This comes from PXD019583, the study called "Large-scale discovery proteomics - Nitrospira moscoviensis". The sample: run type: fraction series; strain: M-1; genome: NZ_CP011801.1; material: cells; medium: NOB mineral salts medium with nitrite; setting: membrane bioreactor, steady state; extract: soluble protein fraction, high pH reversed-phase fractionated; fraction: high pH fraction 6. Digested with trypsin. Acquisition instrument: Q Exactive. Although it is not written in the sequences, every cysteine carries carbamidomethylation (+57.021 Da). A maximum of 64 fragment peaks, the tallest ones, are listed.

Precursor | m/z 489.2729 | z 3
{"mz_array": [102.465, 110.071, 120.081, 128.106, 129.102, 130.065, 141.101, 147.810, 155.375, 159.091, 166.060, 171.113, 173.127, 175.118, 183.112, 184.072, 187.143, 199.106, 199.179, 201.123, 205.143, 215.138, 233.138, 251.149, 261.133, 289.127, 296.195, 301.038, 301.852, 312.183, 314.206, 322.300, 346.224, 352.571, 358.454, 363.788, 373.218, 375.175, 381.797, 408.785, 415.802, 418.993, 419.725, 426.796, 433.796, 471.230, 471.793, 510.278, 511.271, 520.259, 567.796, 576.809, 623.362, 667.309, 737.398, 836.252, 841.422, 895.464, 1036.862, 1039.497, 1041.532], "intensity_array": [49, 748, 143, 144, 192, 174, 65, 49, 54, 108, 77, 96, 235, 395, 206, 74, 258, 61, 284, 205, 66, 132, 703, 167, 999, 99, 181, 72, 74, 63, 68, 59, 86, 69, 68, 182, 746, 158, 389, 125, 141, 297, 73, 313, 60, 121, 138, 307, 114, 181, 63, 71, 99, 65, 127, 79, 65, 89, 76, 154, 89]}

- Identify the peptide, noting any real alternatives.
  {"VTILGSGTNLHPTR": "almost certain, 99%"}

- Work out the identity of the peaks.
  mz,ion
175.118,y1
373.218,y3
510.278,y4
623.362,y5
312.183,y5++
737.398,y6
419.725,y7++
895.464,y8
520.259,y10++
576.809,y11++
201.123,b2
314.206,b3
511.271,y10-H2O++
567.796,y11-H2O++
183.112,b2-H2O
296.195,b3-H2O
173.127,a2
110.071,H immonium

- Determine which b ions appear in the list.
  b2 and b3.